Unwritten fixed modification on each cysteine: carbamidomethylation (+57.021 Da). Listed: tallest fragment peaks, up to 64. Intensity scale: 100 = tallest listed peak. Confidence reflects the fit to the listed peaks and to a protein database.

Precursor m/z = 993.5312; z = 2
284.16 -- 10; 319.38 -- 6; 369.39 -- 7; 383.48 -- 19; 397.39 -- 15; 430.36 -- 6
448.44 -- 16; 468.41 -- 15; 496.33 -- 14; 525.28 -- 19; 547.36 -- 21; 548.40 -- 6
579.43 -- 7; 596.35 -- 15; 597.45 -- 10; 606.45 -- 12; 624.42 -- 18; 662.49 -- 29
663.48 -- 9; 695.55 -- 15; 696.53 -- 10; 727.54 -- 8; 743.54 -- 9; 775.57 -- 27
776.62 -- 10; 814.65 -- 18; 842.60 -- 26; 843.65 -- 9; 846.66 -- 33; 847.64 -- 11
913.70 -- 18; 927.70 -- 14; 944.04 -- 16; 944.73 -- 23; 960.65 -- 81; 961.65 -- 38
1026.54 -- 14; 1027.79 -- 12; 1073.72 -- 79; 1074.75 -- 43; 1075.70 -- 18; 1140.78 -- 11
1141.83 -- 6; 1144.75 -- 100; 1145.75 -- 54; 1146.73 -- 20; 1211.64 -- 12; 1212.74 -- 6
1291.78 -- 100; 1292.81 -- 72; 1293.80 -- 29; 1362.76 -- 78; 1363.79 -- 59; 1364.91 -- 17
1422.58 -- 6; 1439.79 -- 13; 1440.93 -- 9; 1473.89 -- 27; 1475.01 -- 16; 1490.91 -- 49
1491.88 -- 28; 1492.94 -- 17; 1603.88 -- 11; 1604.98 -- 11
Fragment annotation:
319.38: y3 +ATK
448.44: y4 +E
547.36: y5 +V
662.49: y6 +D
775.57: y7 +L
846.66: y8 +A
960.65: y9 +N
1073.72: y10 +L
1144.75: y11 +A
1291.78: y12 +F
1362.76: y13 +A
1490.91: y14 +Q
1603.88: y15 +I
944.04: y18(2+) +PAD
383.48: b4
496.33: b5 +I
624.42: b6 +Q
695.55: b7 +A
842.60: b8 +F
913.70: b9 +A
1140.78: b11 +LN
1211.64: b12 +A
1439.79: b14 +LD
430.36: y4-18
1473.89: y14-17
606.45: b6-18
468.41: a5
814.65: a8
548.40: y5+i
663.48: y6+i
776.62: y7+i
843.65: b8+i
847.64: y8+i
961.65: y9+i
1074.75: y10+i
1141.83: b11+i
1145.75: y11+i
1212.74: b12+i
1292.81: y12+i
1363.79: y13+i
1440.93: b14+i
1475.01: y14-17+i
1491.88: y14+i
1604.98: y15+i
Leading candidate: VPADIQAFALNALDVEATK
Estimated probability: 99%
Formula: C89H144N22O29
Error: +0.4 ppm
Explained intensity: 82%
Bonds covered: 14 of 18
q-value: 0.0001
Order not shown by the fragments: P2-D4, A17-K19

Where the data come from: Digestion: trypsin. The mass spectrometer used for acquisition was LTQ Orbitrap Velos. Low-resolution MS/MS; allow 0.5 m/z on fragment masses.